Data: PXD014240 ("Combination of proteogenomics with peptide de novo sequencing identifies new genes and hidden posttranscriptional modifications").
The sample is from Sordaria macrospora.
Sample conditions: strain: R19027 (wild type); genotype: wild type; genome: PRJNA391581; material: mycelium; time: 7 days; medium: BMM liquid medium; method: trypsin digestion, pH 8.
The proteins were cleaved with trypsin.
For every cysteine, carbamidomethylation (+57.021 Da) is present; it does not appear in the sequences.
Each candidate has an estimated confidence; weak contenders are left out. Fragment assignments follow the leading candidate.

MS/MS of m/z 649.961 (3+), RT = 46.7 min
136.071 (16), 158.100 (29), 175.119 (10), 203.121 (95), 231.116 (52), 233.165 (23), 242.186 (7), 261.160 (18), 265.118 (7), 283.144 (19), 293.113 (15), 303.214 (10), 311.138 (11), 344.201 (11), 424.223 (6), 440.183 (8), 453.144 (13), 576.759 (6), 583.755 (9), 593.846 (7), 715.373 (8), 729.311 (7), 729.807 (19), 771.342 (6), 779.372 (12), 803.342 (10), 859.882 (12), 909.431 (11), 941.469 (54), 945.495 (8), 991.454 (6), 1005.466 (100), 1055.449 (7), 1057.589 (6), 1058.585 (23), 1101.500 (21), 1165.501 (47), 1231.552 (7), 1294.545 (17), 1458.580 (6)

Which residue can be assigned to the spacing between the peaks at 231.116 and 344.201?
The separation is 113.085, consistent with leucine or isoleucine (L/I) at residue mass 113.084.

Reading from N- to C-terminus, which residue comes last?
Arginine, i.e. R.

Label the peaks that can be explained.
- y1 +R, 175.119
- y2 +K, 303.214
- y6, 779.372
- y8 +PE, 1005.466
- y9 +C, 1165.501
- y10 +E, 1294.545
- y11²⁺ +Y, 729.311
- b2 +MV, 231.116
- b3 +L, 344.201
- y6-CH4SO, 715.373
- y8-CH4SO, 941.469
- y9-CH4SO, 1101.500
- a2, 203.121
- int(LF-CO), 233.165
- int(LF), 261.160
- int(YE-CO), 265.118
- int(FY-CO), 283.144
- int(YE), 293.113
- int(FY), 311.138
- int(LFY), 424.223
- int(FYE), 440.183
- int(YEC), 453.144

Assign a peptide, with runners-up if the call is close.
MVLFYECPEAEM[Oxidation]EKR
Conf.: 0.99